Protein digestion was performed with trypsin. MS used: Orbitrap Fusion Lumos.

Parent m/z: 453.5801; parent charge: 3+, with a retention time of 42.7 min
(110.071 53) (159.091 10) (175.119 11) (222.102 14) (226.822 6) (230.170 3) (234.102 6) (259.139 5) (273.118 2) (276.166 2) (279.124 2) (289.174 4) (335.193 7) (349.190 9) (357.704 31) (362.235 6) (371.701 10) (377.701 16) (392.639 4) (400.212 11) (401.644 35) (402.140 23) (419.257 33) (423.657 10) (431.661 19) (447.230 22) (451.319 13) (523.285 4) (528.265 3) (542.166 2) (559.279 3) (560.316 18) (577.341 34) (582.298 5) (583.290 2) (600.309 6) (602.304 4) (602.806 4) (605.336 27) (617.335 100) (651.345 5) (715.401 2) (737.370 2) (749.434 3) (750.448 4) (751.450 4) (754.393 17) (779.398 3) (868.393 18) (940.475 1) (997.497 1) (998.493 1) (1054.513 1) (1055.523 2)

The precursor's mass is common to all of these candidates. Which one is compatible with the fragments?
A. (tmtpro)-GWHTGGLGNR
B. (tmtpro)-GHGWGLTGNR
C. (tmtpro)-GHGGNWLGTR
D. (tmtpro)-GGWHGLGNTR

D
Ion types: b and y; matched: 3 for A, 8 for B, 4 for C and 14 for D.

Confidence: high
Labelled peaks: 175.119 = y1; 276.166 = y2; 447.230 = y4; 560.316 = y5; 617.335 = y6; 754.393 = y7; 377.701 = y7²⁺; 940.475 = y8; 997.497 = y9; 362.235 = b1; 419.257 = b2; 605.336 = b3; 371.701 = b4²⁺; 400.212 = b5²⁺; 259.139 = y2-NH3; 600.309 = y6-NH3; 737.370 = y7-NH3; 577.341 = a3; 273.118 = int(GNT); 110.071 = imm. H; 159.091 = imm. W; 998.493 = y9 isotope